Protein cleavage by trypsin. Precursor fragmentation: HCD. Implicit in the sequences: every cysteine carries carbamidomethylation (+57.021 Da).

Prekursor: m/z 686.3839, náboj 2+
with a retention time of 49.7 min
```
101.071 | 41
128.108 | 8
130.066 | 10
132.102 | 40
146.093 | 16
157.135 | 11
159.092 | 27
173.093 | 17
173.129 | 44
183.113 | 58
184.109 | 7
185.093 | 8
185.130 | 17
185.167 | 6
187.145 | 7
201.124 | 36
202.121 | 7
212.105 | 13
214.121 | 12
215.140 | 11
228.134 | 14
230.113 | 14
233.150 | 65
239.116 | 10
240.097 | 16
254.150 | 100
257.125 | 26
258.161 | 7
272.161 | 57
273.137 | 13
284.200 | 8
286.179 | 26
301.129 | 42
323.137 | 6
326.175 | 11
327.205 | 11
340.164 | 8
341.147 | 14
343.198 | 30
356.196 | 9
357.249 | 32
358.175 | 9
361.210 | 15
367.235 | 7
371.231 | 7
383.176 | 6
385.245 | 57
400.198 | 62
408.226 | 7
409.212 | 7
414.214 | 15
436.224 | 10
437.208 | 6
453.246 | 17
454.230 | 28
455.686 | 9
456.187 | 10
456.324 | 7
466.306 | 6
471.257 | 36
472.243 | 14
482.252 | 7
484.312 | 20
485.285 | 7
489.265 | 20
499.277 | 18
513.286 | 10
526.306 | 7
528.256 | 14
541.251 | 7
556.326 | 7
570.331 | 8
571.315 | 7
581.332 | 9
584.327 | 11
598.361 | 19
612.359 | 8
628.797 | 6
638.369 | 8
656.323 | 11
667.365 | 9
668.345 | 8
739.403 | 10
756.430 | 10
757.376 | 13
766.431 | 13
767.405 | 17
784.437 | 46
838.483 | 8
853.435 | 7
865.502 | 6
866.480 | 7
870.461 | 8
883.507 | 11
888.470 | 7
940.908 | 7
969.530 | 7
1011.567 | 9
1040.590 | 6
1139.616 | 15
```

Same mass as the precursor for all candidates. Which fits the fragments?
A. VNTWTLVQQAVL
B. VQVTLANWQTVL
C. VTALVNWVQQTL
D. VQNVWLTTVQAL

Answer: C
The matched b and y ions number 2 for A, 3 for B, 14 for C and 2 for D.

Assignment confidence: firm, 99%
Interpreted peaks:
101.07 immonium Q
132.10 y_1
157.14 int(AL-CO)
159.09 immonium W
173.09 int(TA)
173.13 a_2
183.11 b_2-H2O
185.13 int(AL)
201.12 b_2
202.12 int(QT-CO)
212.11 int(QT-H2O)
214.12 int(VN)
215.14 y_2-H2O
228.13 int(VQ)
230.11 int(QT)
233.15 y_2
254.15 b_3-H2O
257.13 int(QQ)
272.16 b_3
273.14 int(NW-CO)
286.18 int(TAL)
301.13 int(NW)
327.21 int(LVN)
340.16 int(QQT-H2O)
343.20 y_3-H2O
356.20 int(VQQ)
357.25 a_4
358.18 int(QQT)
361.21 y_3
367.24 b_4-H2O
385.25 b_4
400.20 int(VNW)
414.21 int(WVQ)
466.31 b_5-H2O
471.26 y_4-H2O
472.24 y_4-NH3
484.31 b_5
489.27 y_4
513.29 int(LVNW)
528.26 int(NWVQ)
570.33 y_5-H2O
571.32 y_5-NH3
581.33 b_6-NH3
598.36 b_6
766.43 b_7-H2O
767.41 b_7-NH3
784.44 b_7
865.50 b_8-H2O
866.48 b_8-NH3
883.51 b_8
888.47 y_7
969.53 y_8-H2O
1011.57 b_9
1139.62 b_10